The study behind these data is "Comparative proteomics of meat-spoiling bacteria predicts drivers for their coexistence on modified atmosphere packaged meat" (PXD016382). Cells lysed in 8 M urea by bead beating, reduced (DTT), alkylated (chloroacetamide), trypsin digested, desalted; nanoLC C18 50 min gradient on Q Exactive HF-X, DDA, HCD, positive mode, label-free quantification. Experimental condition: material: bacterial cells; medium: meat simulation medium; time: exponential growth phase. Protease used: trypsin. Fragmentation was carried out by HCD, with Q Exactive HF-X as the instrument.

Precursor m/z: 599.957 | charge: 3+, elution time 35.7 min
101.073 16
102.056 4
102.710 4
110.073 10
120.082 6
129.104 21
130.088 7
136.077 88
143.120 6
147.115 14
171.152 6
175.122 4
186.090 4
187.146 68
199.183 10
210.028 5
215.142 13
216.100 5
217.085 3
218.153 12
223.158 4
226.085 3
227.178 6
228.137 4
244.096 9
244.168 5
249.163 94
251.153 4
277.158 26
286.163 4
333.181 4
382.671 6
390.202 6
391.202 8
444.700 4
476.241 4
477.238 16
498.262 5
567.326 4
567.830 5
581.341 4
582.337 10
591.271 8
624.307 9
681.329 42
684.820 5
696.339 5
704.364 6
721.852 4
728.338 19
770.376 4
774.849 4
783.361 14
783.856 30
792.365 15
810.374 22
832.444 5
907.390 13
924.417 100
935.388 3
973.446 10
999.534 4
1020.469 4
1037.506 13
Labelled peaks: y1 +K at 147.115 | y2 +A at 218.153 | y4 +EE at 476.241 | y5 +D at 591.271 | y8 2+ +YKI at 498.262 | y11 2+ +EED at 684.820 | y12 2+ +S at 728.338 | y13 2+ +Q at 792.365 | b2 +TL at 215.142 | y1-H2O at 129.104 | y1-NH3 at 130.088 | y13-H2O 2+ at 783.361 | y13-NH3 2+ at 783.856 | a2 at 187.146 | Q immonium at 101.073 | E immonium at 102.056 | Y immonium at 136.077
Proposed sequence: TLQSEEDYKIDEEAK
Posterior probability: 0.99
Modifications: none | Theoretical neutral mass: 1796.8316 Da | Backbone bonds with an ion: 8 of 14 | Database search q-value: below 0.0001 | Measured neutral mass: 1796.849 Da | Order not shown by the fragments: T1-L2, E5-D7, Y8-I10
Likely also present: YLNEGFSGGEK [z=2] - b2 at 277.158 | y3 at 333.181 | y4 at 390.202 | b3 at 391.202 | y5 at 477.238 | y6 at 624.307 | y7 at 681.329 | y8 at 810.374 | y9 at 924.417 | y10 at 1037.506